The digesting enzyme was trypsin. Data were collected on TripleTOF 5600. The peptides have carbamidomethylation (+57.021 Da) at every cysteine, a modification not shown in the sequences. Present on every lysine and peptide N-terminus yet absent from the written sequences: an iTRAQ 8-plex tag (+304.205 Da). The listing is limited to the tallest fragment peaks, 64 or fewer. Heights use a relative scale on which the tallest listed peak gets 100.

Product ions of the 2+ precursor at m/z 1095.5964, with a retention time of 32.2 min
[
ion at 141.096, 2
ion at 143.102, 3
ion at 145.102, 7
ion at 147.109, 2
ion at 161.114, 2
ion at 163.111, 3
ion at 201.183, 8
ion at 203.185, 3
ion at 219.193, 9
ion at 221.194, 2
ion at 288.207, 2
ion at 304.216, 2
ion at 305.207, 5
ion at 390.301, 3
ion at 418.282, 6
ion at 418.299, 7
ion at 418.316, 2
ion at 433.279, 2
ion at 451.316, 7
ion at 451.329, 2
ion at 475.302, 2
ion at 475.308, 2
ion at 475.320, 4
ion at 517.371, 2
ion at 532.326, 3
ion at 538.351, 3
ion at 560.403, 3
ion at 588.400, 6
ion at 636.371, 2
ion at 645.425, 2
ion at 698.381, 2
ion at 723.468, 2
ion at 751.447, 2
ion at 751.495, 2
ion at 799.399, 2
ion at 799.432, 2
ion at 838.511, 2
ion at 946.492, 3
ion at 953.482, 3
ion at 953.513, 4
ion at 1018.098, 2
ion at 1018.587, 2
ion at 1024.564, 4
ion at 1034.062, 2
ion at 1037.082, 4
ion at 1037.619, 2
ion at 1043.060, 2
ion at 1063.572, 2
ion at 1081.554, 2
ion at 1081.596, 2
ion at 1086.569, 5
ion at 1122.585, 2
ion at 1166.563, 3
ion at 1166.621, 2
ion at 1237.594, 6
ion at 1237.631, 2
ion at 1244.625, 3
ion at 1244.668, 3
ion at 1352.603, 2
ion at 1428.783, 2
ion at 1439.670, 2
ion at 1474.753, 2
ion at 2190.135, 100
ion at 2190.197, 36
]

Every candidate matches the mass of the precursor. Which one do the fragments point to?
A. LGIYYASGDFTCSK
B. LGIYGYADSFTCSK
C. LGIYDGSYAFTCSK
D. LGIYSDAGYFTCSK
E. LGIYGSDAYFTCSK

It's D: LGIYSDAGYFTCSK.

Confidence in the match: 99%
Identified fragments: y1 = 451.316, y2 = 538.351, y3 = 698.381, y4 = 799.432, y5 = 946.492, y7 = 1166.563, y8 = 1237.631, y10 = 1439.670, b1 = 418.299, b2 = 475.320, b3 = 588.400, b5 = 838.511, b6 = 953.513, b7 = 1024.564, b8 = 1081.596, b9 = 1244.625, b8-H2O = 1063.572, b11-H2O = 1474.753, a1 = 390.301, a3 = 560.403, precursor-H2O++ = 1086.569, precursor = 2190.135